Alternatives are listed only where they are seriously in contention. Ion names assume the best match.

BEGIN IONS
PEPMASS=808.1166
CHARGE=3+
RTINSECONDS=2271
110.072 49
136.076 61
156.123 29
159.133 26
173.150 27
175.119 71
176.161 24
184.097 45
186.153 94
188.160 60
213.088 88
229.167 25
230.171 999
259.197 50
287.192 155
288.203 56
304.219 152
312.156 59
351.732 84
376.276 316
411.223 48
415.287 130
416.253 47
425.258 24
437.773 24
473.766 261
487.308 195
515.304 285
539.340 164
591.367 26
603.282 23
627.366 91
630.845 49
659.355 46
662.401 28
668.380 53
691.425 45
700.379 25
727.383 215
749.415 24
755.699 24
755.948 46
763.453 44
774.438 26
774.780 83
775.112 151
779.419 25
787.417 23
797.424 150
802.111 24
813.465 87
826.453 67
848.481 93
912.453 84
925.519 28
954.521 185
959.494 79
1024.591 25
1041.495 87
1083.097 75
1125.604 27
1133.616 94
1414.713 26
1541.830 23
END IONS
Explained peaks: y1 +K[TMT6plex] (376.28), y2 +Y (539.34), y3 +E (668.38), y4 +E (797.42), y5 +D (912.45), y6 +E (1041.50), y8^2 +VK[TMT6plex] (749.42), y10^2 +VV (848.48), y12^2 +PD (954.52), b1 +[TMT6plex]-G (287.19), b2 +K[Succinyl] (515.30), b4 +PD (727.38), b5 +V (826.45), b6 +V (925.52), b7 +V (1024.59), b8^2 +K[TMT6plex] (691.43), b9^2 +E (755.95), b10^2 +D (813.47), y4-H2O (779.42), a1 (259.20), a2 (487.31), prec-H2O^3 (802.11), PD internal (213.09), PDV internal (312.16), PDVV internal (411.22), Y immonium (136.08), cleaved tag (230.17)
Peptide candidates:
- [TMT6plex]-GK[Succinyl]PDVVVK[TMT6plex]EDEEYK[TMT6plex]	90%
Mods: a TMT 6/10/11-plex tag on the N-terminus, succinylation on K2, a TMT 6/10/11-plex tag on K8 and a TMT 6/10/11-plex tag on K14 | Formula: C100[13C]12H179N20[15N]3O35 | Calculated monoisotopic mass: 2421.3248 Da | Mass error: +1.3 ppm | Intensity explained: 63% | Bond coverage: 12 of 13 | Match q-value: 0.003 | Source protein: Acetyl-CoA acetyltransferase, mitochondrial (Acat1, Q8QZT1) | Protein positions: 241-254 | Taxon: Mus musculus | Precursor neutral mass: 2421.328 Da

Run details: The sample material stems from Mus musculus. Sample details: strain: C57BL/6 background; material: tibialis anterior muscle; health: mixed: healthy and Duchenne muscular dystrophy models; time: 80 weeks of age; multiplexed genotypes: wild type, mdx, mdx52 (3 mice each); fraction: IEF fraction 27. Proteolysis: trypsin. Measured on Q Exactive (HCD).